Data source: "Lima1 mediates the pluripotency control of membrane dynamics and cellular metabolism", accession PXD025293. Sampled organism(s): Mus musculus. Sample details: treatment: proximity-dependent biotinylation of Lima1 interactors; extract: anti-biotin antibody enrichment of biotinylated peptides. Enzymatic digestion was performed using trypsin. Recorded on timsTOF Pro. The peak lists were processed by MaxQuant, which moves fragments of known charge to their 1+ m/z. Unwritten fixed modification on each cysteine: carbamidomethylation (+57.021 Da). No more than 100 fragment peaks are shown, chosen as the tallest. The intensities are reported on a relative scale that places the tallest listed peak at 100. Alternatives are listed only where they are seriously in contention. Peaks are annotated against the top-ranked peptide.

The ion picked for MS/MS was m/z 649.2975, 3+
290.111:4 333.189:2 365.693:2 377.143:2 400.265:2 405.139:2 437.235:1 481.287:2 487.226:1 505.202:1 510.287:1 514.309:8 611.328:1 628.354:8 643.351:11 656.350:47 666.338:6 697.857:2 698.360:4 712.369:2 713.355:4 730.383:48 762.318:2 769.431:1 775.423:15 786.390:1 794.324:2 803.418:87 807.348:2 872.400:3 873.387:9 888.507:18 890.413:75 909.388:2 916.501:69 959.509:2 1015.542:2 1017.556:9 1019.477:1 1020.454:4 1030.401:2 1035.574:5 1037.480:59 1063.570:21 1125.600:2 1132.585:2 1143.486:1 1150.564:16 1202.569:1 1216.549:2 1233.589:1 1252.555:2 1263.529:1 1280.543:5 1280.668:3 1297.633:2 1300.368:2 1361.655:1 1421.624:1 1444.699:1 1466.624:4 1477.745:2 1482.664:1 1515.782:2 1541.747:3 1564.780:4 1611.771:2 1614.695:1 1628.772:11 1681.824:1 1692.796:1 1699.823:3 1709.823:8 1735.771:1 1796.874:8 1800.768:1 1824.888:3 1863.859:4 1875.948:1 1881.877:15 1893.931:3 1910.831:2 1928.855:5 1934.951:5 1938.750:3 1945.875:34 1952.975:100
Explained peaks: a3 = 290.111, y2 = 333.189, a4 = 377.143, b4 = 405.139, y4 = 666.338, y10++ = 697.857, y10++ iso1 = 698.360, b13++ = 807.348, y7 = 1015.542, b9 = 1030.401, b10 = 1143.486, b11-CH4SO = 1216.549, a11 = 1252.555, b11 = 1280.543, y9 = 1280.668, b12 = 1466.624, y11-CH4SO = 1477.745, y11 = 1541.747, y12-CH4SO = 1564.780, y12 = 1628.772, b14-CH4SO = 1735.771, parent = 1945.875
ID: N[Ammonia-loss]GYSM[Oxidation]NHQVIHWFWK - possible